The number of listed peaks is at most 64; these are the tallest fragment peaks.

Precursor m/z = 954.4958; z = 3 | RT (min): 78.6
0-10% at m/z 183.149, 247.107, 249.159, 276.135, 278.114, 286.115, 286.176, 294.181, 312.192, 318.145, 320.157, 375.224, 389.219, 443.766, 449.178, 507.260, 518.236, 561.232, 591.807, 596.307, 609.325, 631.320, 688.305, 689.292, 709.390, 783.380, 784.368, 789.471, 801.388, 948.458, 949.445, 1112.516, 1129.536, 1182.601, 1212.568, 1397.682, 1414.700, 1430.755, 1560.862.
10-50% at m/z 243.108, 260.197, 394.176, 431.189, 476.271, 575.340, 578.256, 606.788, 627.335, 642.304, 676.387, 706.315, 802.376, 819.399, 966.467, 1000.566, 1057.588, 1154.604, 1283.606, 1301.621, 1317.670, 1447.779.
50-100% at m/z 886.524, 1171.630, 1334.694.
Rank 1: STNQFQIFYTALLYNGNPITVTDLK, firm
PTMs: none
Formula: C132H201N31O40
Monoisotopic mass: 2860.4647 Da
Error: +0.3 ppm
Share of listed intensity explained: 84%
Protein match: V-type proton ATPase subunit S1 (VhaAC45, Q7JR49)
Organism: Drosophila melanogaster
Measured neutral mass: 2860.466 Da
Peaks accounted for: 260.197 y2 | 375.224 y3 | 476.271 y4 | 575.340 y5 | 676.387 y6 | 789.471 y7 | 886.524 y8 | 443.766 y8^2 | 1000.566 y9 | 1057.588 y10 | 1171.630 y11 | 1334.694 y12 | 1447.779 y13 | 1560.862 y14 | 431.189 b4 | 578.256 b5 | 706.315 b6 | 819.399 b7 | 966.467 b8 | 1129.536 b9 | 1301.621 b11 | 1414.700 b12 | 1154.604 y11-NH3 | 1317.670 y12-NH3 | 1430.755 y13-NH3 | 561.232 b5-NH3 | 688.305 b6-H2O | 689.292 b6-NH3 | 801.388 b7-H2O | 802.376 b7-NH3 | 948.458 b8-H2O | 949.445 b8-NH3 | 1212.568 b10-H2O | 1283.606 b11-H2O | 1397.682 b12-NH3 | 243.108 internal NQ | 276.135 internal QF | 278.114 internal YN | 286.115 internal NGN | 286.176 internal TAL | 294.181 internal PIT-H2O | 312.192 internal PIT | 389.219 internal FQI | 449.178 internal YNGN | 518.236 internal NQFQ | 627.335 internal PITVTD

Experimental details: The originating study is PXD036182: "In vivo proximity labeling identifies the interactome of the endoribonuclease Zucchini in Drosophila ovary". The sample material stems from Drosophila melanogaster. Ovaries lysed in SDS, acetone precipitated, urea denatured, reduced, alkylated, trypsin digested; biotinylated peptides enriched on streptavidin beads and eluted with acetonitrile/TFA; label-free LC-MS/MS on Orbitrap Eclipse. The proteins were cleaved with trypsin. Precursors were fragmented using HCD; instrument: Orbitrap Eclipse.